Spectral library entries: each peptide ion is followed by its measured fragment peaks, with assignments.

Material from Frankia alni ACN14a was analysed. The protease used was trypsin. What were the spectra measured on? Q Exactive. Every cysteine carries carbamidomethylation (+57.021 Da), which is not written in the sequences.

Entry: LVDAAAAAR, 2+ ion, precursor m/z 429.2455
> 70.066 6
> 72.082 28 imm V
> 73.048 8
> 84.081 4
> 86.097 81 imm L/I
> 91.058 11
> 98.985 4
> 112.087 3 imm R-NH3
> 120.081 3
> 129.103 5
> 149.045 7
> 158.092 4 y1-NH3
> 167.056 12
> 169.098 2
> 175.119 20 y1
> 185.165 100 a2
> 187.072 4 int(DA)
> 208.954 2
> 213.160 23 b2
> 214.119 2 int(AAA)
> 215.103 4 int(VD)
> 225.043 3
> 229.130 3 y2-NH3
> 240.638 2
> 246.156 3 y2
> 258.109 6 int(DAA)
> 300.166 4 y3-NH3
> 317.193 4 y3
> 328.187 9 b3
> 329.146 4 int(DAAA)
> 341.018 9
> 359.029 59
> 371.199 2
> 388.231 13 y4
> 400.184 3
> 459.268 18 y5
> 480.267 2
> 530.305 26 y6
> 645.332 62 y7
> 744.400 4 y8
Estimated probability: 99%

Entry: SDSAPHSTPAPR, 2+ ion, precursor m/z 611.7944
> 110.071 5 imm H
> 157.061 4
> 166.061 8
> 167.055 4
> 175.120 7 y1
> 203.066 19 b2
> 207.125 10 int(PH-CO)
> 235.119 45 int(PH)
> 239.095 13
> 255.145 10 y2-NH3
> 272.087 35 b3-H2O
> 272.171 8 y2
> 285.009 8
> 290.098 29 b3
> 299.061 9
> 315.128 7
> 343.125 18 b4-H2O
> 355.070 36
> 356.070 37
> 357.068 24
> 361.134 4 b4
> 374.199 8 y7-H2O++
> 383.203 35 y7++
> 388.196 13
> 413.719 5
> 416.039 5
> 422.725 33 y8-H2O++
> 431.730 100 y8++
> 440.261 32 y4
> 467.248 5 y9++
> 510.764 20 y10++
> 541.310 21 y5
> 567.251 5 a6
> 595.246 4 b6
> 602.790 12 precursor-H2O++
> 628.341 60 y6
> 682.278 5 b7
> 765.411 24
> 862.454 80 y8
> 1020.525 5 y10
Estimated probability: 99%

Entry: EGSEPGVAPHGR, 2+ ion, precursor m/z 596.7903
> 102.055 17 a1
> 110.072 4 imm H
> 129.102 4
> 155.081 4 int(PG)
> 167.055 5
> 169.060 4 b2-H2O
> 175.119 5 y1
> 187.071 5 b2
> 199.071 14 int(SE-H2O)
> 217.082 6 int(SE)
> 226.154 6
> 232.141 5 y2
> 238.083 4
> 254.150 10 int(PGV)
> 256.093 15 b3-H2O
> 274.103 5 b3
> 287.007 5
> 325.189 6 int(PGVA)
> 357.068 17
> 359.064 14
> 367.125 14
> 385.131 4 b4-H2O
> 395.719 40 y8++
> 466.252 40 y4
> 537.289 28 y5
> 636.350 4
> 693.374 16 y7
> 773.405 4 y8-NH3
> 790.277 5
> 790.431 100 y8
Estimated probability: 99%